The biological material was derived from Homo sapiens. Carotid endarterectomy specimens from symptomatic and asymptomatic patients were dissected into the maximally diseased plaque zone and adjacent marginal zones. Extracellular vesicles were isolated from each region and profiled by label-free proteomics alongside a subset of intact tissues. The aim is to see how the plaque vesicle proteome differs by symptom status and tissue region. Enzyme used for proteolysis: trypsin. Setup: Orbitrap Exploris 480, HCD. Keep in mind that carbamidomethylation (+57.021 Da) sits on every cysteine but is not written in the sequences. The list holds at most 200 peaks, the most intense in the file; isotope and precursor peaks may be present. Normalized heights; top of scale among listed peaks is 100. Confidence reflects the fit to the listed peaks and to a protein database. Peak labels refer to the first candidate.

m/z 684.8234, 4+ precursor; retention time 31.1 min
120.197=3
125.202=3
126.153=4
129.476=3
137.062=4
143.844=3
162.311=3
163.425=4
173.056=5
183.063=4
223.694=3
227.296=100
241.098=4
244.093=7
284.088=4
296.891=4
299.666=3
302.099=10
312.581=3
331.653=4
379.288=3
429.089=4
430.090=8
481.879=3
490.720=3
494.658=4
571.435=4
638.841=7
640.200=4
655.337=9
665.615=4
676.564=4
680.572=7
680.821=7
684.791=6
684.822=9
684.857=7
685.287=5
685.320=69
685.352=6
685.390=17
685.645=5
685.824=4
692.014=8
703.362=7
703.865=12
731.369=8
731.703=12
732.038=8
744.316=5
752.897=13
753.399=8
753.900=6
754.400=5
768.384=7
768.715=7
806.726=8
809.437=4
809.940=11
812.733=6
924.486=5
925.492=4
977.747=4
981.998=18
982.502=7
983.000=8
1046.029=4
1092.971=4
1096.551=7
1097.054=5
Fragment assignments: 638.841 -> y11++; 703.362 -> y12++ +E; 752.897 -> y13++ +V; 809.437 -> y14++ +L; 924.486 -> y16++ +TE; 981.998 -> y17++ +D; 1046.029 -> y18++ +Q; 1096.551 -> y19++ +T; 731.369 -> y19+++; 173.056 -> b2+ +DG; 302.099 -> b3+ +E; 284.088 -> b3-H2O+; 680.572 -> parent-NH3++++; 684.822 -> parent++++; 244.093 -> int(AGD); 680.821 -> parent-NH3++++ iso1; 703.865 -> y12++ iso1; 731.703 -> y19+++ iso1; 732.038 -> y19+++ iso2; 753.399 -> y13++ iso1; 753.900 -> y13++ iso2; 754.400 -> y13++ iso3; 982.502 -> y17++ iso1; 983.000 -> y17++ iso2; 1097.054 -> y19++ iso1
Peptide: DGEDQTQDTELVETRPAGDRTFQK
Match probability: 0.90
Theoretical neutral mass: 2735.2634 Da; Mass error: +0.4 ppm; Bonds covered: 10 of 23; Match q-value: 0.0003; Protein's organism: Homo sapiens; Measured neutral mass: 2735.264 Da; Order not shown by the fragments: D1-G2, D4-Q5, T9-E10, T14-K24